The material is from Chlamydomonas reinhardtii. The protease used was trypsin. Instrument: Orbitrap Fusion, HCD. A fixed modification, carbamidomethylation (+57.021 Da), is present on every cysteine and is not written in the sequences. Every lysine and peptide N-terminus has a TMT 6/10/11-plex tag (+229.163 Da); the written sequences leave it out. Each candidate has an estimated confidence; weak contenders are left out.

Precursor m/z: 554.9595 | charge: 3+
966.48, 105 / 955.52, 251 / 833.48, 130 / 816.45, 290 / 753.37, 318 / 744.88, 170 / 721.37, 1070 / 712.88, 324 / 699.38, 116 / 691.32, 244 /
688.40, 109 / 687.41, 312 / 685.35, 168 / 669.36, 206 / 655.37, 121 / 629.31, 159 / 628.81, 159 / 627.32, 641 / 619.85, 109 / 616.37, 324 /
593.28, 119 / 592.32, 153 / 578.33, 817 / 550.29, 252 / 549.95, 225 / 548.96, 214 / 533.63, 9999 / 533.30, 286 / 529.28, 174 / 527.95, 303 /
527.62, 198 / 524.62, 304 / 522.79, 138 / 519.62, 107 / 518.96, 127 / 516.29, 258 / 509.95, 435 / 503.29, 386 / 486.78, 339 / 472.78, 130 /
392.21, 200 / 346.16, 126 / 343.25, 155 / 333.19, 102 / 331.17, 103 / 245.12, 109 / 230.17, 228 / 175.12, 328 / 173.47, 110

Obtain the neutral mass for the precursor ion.
The neutral mass is 1661.857 Da, from (m/z − 1.00728) × 3.

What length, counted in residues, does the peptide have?
Residue count: 12.

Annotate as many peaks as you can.
175.12 -> y1 | 230.17 -> cleaved tag | 245.12 -> y2-NH3 | 333.19 -> y3 | 343.25 -> b1 | 346.16 -> y6++ | 486.78 -> b6++ | 503.29 -> b2 | 533.63 -> parent-CH4SO+++ | 548.96 -> parent-H2O+++ | 592.32 -> b8++ | 616.37 -> b3 | 627.32 -> y6-CH4SO | 687.41 -> b4 | 691.32 -> y6 | 744.88 -> b11++ | 816.45 -> b5 | 955.52 -> b6-NH3

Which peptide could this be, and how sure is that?
LCLAERPNM[Oxidation]ASR - 0.99

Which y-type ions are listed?
y1, y3 and y6.